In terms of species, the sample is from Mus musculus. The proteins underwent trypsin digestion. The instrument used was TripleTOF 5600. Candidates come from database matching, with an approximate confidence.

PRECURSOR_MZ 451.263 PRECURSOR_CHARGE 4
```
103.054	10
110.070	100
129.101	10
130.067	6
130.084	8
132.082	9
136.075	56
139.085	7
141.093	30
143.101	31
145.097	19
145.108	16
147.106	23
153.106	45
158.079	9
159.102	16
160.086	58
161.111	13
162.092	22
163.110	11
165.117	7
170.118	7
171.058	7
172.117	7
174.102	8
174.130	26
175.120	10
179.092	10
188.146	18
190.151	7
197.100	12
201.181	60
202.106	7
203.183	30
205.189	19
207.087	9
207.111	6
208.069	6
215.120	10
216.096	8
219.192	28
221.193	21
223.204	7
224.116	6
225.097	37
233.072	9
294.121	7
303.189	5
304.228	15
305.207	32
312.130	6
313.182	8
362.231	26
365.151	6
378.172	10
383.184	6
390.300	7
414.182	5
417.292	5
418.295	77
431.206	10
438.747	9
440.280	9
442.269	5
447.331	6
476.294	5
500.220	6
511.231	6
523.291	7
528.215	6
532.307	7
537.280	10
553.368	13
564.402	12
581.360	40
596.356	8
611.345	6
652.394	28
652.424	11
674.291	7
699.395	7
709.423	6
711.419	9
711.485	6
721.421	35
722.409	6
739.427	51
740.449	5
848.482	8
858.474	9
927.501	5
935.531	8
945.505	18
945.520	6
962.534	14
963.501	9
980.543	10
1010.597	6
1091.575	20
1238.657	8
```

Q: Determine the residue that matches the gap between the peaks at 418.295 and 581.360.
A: gap=163.065; residue=tyrosine (Y); residue mass=163.063

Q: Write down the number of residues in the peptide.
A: Peptide length = 10 residues.

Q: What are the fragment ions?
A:
564.40: y2
532.31: y6²⁺
611.35: y8²⁺
418.30: b1
581.36: b2
652.39: b3
739.43: b4
438.75: b5²⁺
1091.58: b7
1238.66: b8
721.42: b4-H2O
858.47: b5-H2O
945.51: b6-H2O
537.28: b7-H2O²⁺
390.30: a1
553.37: a2
294.12: int SHS-H2O
312.13: int SHS
500.22: int HSQF
110.07: immonium H
136.08: immonium Y

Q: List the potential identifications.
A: [iTRAQ8plex]-LYASHSQFIK[iTRAQ8plex] (99%)

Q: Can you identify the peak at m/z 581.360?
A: m/z 581.360 is b2: the first 2 residues (LY), charge 1+.

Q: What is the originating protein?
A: ADP-ribose pyrophosphatase, mitochondrial (Nudt9, Q8BVU5), residues 320 to 329.

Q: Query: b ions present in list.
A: b1, b2, b3, b4, b5, b7 and b8.

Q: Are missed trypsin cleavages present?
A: None present.